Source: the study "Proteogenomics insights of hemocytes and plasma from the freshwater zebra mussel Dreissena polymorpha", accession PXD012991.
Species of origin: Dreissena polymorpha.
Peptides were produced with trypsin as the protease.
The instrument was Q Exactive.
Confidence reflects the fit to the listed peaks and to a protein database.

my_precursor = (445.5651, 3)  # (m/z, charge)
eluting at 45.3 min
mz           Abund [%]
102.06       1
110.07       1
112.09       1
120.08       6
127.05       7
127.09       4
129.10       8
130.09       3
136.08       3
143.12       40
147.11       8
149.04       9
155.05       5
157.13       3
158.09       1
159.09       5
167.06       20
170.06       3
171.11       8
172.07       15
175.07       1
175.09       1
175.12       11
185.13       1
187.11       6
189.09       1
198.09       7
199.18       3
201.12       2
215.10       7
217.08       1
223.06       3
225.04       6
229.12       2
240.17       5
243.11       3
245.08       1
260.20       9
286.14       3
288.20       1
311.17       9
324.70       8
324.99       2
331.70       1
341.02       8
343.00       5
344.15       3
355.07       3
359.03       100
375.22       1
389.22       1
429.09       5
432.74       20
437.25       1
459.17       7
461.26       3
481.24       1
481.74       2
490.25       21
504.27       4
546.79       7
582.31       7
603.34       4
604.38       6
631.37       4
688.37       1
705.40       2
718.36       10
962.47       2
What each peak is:
E immonium 102.06
R-NH3 immonium 112.09
F immonium 120.08
b2-NH3 155.05
y1-NH3 158.09
b2 172.07
y1 175.12
b3 243.11
y5²⁺ 324.70
y6²⁺ 389.22
y7²⁺ 432.74
y3-NH3 461.26
y8-H2O²⁺ 481.24
y8²⁺ 490.25
y9²⁺ 546.79
y10²⁺ 582.31
y5-NH3 631.37
y8-NH3 962.47
Top candidate: GNALDSEGIFRR
Certainty: confident, 99%
PTMs: none
Calculated monoisotopic mass: 1333.6739 Da
Intensity explained: 25%
Cleavages seen: 7 of 11
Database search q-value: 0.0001
Protein's organism: Dreissena polymorpha
Observed mass: 1333.673 Da